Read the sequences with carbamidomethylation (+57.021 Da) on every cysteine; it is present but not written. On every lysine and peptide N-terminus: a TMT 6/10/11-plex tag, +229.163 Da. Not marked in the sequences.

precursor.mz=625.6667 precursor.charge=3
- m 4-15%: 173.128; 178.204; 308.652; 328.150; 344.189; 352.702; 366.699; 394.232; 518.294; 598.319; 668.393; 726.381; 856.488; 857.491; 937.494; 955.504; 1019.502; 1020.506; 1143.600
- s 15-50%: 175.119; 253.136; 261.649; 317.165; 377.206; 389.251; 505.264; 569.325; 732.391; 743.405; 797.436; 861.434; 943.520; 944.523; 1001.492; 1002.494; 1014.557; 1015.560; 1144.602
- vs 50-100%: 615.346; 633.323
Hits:
1) M[Oxidation]QQVEASLQPETLR | 0.99
Mass error: +0.6 ppm
Backbone bonds with an ion: 12 of 13
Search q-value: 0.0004
Neutral mass: 1873.978 Da
Marked peaks:
615.346	y5
633.323	b3
732.391	b4
743.405	y6
505.264	b2
175.119	y1
569.325	b3-CH4SO
944.523	y8 M+1
1002.494	b7-H2O M+1
1014.557	y9
797.436	b5-CH4SO
389.251	y3
943.520	y8
861.434	b5
1001.492	b7-H2O
377.206	b1
726.381	y6-NH3
328.150	PET internal
1143.600	y10
668.393	b4-CH4SO
856.488	y7
1020.506	b7 M+1
598.319	y5-NH3
1019.502	b7
518.294	y4
955.504	b7-CH4SO

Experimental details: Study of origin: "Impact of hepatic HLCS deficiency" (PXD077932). The origin of the sample is Mus musculus. Sample details: run type: fraction series; material: liver; genotype: Hlcs floxed; time: 24 h fasted; tmt mix: eGFP-injected control and iCre-injected Hlcs liver knockout; fraction: 23. Protein digestion was performed with trypsin. Note that the data were acquired on Orbitrap Fusion Lumos with HCD fragmentation.